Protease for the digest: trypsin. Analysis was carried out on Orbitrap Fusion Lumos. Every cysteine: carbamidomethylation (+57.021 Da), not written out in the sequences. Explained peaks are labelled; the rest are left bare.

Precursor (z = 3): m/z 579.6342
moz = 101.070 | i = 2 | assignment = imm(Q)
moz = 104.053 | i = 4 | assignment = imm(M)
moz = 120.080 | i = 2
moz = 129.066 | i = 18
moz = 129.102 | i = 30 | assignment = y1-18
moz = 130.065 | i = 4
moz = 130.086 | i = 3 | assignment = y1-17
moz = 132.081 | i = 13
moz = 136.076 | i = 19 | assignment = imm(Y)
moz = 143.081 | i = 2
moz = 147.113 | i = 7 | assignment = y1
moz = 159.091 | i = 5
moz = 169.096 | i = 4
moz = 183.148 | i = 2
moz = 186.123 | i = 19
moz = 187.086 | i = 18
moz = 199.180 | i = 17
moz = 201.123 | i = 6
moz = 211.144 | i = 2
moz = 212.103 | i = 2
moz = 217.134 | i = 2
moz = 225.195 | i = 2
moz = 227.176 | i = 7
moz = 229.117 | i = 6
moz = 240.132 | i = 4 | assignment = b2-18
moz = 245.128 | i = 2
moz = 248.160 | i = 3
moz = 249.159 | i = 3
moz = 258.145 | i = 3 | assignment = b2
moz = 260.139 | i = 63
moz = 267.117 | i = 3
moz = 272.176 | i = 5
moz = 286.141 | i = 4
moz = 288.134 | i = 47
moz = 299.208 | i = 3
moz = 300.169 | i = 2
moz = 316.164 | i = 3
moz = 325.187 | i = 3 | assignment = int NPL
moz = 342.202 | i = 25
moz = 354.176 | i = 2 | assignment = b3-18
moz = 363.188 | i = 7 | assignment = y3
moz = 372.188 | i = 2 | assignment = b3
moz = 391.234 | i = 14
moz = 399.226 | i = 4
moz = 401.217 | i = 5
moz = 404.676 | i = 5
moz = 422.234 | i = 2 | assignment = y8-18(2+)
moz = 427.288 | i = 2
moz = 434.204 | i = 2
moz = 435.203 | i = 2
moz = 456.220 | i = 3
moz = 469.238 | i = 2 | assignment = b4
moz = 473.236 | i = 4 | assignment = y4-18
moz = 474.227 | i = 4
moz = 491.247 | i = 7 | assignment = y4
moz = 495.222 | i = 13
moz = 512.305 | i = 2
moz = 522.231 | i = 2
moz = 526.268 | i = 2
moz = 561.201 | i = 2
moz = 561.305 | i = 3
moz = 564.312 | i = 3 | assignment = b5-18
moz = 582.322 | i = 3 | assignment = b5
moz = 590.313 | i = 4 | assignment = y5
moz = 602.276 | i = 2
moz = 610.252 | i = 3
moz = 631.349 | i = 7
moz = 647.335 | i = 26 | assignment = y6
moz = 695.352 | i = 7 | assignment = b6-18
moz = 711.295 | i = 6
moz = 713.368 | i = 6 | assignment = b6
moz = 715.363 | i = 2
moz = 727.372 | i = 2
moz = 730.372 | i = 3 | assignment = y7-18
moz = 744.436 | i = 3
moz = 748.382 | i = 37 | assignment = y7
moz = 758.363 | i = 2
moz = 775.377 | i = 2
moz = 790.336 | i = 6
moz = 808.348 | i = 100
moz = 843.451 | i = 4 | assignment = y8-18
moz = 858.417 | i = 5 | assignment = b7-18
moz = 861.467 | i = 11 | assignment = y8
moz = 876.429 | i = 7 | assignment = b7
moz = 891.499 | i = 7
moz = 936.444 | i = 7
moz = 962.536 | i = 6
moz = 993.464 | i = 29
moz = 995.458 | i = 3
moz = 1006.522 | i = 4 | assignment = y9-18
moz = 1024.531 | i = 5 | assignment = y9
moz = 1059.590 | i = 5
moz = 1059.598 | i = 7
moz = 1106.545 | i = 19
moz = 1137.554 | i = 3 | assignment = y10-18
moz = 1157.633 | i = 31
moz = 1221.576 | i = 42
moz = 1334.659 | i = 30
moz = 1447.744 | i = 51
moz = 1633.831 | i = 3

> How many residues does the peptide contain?
15 residues long.

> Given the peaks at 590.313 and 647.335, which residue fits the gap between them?
With a residue mass of 57.021, glycine (G) matches the gap of 57.022.

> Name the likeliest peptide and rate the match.
EKNPLMYLTGVQTDK - high, 99%

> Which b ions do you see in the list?
b2, b3, b4, b5, b6 and b7.